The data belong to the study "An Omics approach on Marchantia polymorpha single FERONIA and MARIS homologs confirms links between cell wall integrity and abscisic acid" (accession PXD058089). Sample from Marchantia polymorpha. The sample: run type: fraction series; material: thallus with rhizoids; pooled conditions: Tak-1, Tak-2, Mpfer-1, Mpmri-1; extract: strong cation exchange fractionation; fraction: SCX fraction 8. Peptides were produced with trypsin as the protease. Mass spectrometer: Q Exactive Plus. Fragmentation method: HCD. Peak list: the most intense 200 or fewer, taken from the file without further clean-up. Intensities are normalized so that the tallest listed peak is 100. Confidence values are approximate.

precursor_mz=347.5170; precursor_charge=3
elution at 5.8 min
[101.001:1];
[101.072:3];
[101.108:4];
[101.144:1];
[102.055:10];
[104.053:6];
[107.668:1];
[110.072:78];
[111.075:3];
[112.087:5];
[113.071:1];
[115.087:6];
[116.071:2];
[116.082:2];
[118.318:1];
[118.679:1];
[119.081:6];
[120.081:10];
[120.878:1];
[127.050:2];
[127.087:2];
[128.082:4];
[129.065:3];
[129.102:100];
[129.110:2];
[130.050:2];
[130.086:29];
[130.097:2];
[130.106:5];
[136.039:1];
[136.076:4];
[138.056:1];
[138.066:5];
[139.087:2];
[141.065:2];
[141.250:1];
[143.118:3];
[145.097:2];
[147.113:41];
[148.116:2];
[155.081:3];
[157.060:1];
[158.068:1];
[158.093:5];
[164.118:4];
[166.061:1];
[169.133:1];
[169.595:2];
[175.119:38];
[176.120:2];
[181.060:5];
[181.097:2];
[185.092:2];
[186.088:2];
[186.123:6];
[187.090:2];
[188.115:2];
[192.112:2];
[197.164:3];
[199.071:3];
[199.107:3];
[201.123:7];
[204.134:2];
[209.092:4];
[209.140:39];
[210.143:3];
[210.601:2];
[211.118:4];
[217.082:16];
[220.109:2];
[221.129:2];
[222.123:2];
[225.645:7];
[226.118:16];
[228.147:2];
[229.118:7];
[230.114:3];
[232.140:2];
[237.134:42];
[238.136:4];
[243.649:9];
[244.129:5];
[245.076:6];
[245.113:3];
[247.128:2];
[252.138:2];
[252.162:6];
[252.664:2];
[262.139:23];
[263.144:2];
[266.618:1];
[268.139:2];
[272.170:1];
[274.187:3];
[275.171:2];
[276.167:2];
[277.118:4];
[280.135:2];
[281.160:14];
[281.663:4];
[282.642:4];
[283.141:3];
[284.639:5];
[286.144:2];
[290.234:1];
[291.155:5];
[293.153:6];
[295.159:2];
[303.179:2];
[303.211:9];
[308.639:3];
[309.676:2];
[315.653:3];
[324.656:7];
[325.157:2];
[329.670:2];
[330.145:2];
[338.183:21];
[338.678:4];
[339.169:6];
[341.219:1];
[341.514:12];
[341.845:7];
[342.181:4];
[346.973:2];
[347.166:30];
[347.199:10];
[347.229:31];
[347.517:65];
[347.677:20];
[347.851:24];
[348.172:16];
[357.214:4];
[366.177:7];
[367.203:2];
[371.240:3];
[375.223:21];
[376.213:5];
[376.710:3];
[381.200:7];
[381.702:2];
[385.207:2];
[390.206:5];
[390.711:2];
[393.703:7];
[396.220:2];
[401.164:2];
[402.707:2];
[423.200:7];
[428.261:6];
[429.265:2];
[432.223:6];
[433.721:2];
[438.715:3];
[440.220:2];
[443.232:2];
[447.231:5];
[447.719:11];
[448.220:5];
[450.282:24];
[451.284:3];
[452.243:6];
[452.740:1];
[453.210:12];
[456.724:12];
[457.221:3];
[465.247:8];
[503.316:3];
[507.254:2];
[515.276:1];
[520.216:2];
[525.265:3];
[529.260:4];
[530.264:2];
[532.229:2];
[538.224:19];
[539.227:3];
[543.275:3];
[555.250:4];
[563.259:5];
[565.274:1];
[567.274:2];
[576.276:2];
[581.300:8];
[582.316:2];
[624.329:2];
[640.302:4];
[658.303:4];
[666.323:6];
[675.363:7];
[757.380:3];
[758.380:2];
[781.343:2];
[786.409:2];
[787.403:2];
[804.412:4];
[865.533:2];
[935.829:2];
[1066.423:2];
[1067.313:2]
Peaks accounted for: 147.113 is y1 +K, 262.139 is y2 +D, 375.223 is y3 +L, 188.115 is y3(2+), 503.316 is y4 +K, 252.162 is y4(2+), 309.676 is y5(2+) +D, 675.363 is y6 +G, 338.183 is y6(2+), 804.412 is y7 +E, 402.707 is y7(2+), 452.243 is y8(2+) +V, 237.134 is b2 +HV, 366.177 is b3 +E, 423.200 is b4 +G, 538.224 is b5 +D, 666.323 is b6 +K, 390.206 is b7(2+) +L, 447.719 is b8(2+) +D, 129.102 is y1-18, 130.086 is y1-17, 244.129 is y2-18, 245.113 is y2-17, 357.214 is y3-18, 243.649 is y4-17(2+), 329.670 is y6-17(2+), 786.409 is y7-18, 393.703 is y7-18(2+), 443.232 is y8-18(2+), 520.216 is b5-18, 324.656 is b6-18(2+), 381.200 is b7-18(2+), 438.715 is b8-18(2+), 209.140 is a2, 341.514 is precursor-18(3+), 341.845 is precursor-17(3+), 347.517 is precursor(3+), 201.123 is int VE-28, 229.118 is int VE, 401.164 is int VEGD, 101.108 is imm(K), 102.055 is imm(E), 110.072 is imm(H), 111.075 is imm(H)+i, 148.116 is y1+i, 210.143 is a2+i, 238.136 is b2+i, 252.664 is y4(2+)+i, 263.144 is y2+i, 325.157 is b6-18(2+)+i, 342.181 is precursor-17(3+)+i, 347.851 is precursor(3+)+i, 381.702 is b7-18(2+)+i, 390.711 is b7(2+)+i, 448.220 is b8(2+)+i, 452.740 is y8(2+)+i, 539.227 is b5+i
Candidate peptides:
* HVEGDKLDK 99%
Molecular formula: C44H73N13O16
Calculated monoisotopic mass: 1039.5298 Da
Mass error: -0.6 ppm
Matched intensity: 53%
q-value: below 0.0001
Measured neutral mass: 1039.529 Da
Order not shown by the fragments: none